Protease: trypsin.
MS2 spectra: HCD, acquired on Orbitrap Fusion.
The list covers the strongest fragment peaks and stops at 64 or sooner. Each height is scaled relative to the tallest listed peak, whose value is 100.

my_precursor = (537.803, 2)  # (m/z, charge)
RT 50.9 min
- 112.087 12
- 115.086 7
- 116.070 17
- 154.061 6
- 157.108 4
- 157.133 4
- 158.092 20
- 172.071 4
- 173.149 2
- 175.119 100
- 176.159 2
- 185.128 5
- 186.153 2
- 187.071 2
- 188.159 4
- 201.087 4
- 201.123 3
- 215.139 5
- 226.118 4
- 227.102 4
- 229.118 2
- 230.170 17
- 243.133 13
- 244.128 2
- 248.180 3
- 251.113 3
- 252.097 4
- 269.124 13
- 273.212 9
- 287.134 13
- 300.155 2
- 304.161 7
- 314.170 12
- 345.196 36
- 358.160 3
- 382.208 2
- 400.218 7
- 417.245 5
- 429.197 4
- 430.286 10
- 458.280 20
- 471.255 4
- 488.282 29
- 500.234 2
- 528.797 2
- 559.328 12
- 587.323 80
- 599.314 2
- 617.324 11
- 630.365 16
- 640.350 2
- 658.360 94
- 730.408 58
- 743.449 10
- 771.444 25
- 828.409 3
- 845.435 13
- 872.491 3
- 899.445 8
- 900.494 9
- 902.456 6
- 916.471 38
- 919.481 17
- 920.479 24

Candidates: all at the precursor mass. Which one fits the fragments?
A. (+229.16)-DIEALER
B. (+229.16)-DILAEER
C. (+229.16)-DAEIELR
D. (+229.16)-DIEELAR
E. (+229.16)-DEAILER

A; (+229.16)-DIEALER.

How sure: high, 99%
Fragment assignments: 175.119 [y1] | 658.360 [b4] | 587.323 [b3] | 730.408 [y6] | 345.196 [b1] | 488.282 [y4] | 771.444 [b5] | 458.280 [b2] | 158.092 [y1-17] | 230.170 [whole tag] | 630.365 [a4] | 243.133 [int(IE)] | 287.134 [y2-17] | 314.170 [int(IEA)] | 112.087 [imm R-17] | 559.328 [a3] | 617.324 [y5] | 430.286 [a2] | 743.449 [a5] | 900.494 [b6] | 400.218 [y3-17] | 304.161 [y2] | 215.139 [int(IE-28)] | 417.245 [y3] | 185.128 [int(AL)] | 157.133 [int(AL-28)] | 471.255 [y4-17] | 157.108 [y1-18] | 201.087 [int(EA)] | 872.491 [a6] | 599.314 [y5-18] | 640.350 [b4-18] | 528.797 [parent-18(2+)]